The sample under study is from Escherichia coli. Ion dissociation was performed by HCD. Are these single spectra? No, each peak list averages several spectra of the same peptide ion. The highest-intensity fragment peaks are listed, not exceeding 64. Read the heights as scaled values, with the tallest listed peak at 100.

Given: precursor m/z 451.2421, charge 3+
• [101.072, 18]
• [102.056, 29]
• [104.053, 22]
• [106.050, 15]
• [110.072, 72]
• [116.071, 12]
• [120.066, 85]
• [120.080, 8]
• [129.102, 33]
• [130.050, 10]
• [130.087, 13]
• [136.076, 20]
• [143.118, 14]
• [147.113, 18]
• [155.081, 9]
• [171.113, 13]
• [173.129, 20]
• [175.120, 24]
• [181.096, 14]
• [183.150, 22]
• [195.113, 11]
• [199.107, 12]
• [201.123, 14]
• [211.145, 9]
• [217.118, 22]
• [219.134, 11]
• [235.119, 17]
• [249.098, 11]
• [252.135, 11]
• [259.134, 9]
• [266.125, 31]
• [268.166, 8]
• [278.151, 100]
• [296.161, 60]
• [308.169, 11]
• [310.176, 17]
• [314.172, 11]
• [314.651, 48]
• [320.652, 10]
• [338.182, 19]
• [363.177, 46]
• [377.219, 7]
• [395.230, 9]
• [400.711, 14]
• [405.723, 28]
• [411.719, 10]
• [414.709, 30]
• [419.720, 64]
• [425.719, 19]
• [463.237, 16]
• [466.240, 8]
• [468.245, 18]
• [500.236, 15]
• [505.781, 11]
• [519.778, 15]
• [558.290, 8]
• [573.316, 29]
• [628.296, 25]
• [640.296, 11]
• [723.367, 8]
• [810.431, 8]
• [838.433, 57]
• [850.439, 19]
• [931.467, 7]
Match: IGHLAHGNLEYK
P(correct): 99%
Modified residues: none
Calculated monoisotopic mass: 1350.7044 Da
Taxon: Escherichia coli
Residues the ladder does not order: I1-G2, A5-H6, G7-N8, L9-E10
Annotated peaks:
• [101.072, 18] ?
• [102.056, 29] imm E
• [104.053, 22] ?
• [106.050, 15] ?
• [110.072, 72] imm H
• [116.071, 12] ?
• [120.066, 85] ?
• [120.080, 8] ?
• [129.102, 33] y1-H2O
• [130.050, 10] ?
• [130.087, 13] y1-NH3
• [136.076, 20] imm Y
• [143.118, 14] a2
• [147.113, 18] y1
• [155.081, 9] ?
• [171.113, 13] b2
• [173.129, 20] ?
• [175.120, 24] ?
• [181.096, 14] ?
• [183.150, 22] ?
• [195.113, 11] ?
• [199.107, 12] ?
• [201.123, 14] ?
• [211.145, 9] ?
• [217.118, 22] ?
• [219.134, 11] ?
• [235.119, 17] ?
• [249.098, 11] ?
• [252.135, 11] ?
• [259.134, 9] ?
• [266.125, 31] ?
• [268.166, 8] ?
• [278.151, 100] ?
• [296.161, 60] ?
• [308.169, 11] b3
• [310.176, 17] y2
• [314.172, 11] ?
• [314.651, 48] ?
• [320.652, 10] ?
• [338.182, 19] ?
• [363.177, 46] ?
• [377.219, 7] ?
• [395.230, 9] ?
• [400.711, 14] b8++
• [405.723, 28] ?
• [411.719, 10] ?
• [414.709, 30] ?
• [419.720, 64] ?
• [425.719, 19] ?
• [463.237, 16] ?
• [466.240, 8] y8++
• [468.245, 18] ?
• [500.236, 15] ?
• [505.781, 11] ?
• [519.778, 15] ?
• [558.290, 8] ?
• [573.316, 29] ?
• [628.296, 25] ?
• [640.296, 11] ?
• [723.367, 8] y6
• [810.431, 8] ?
• [838.433, 57] ?
• [850.439, 19] ?
• [931.467, 7] y8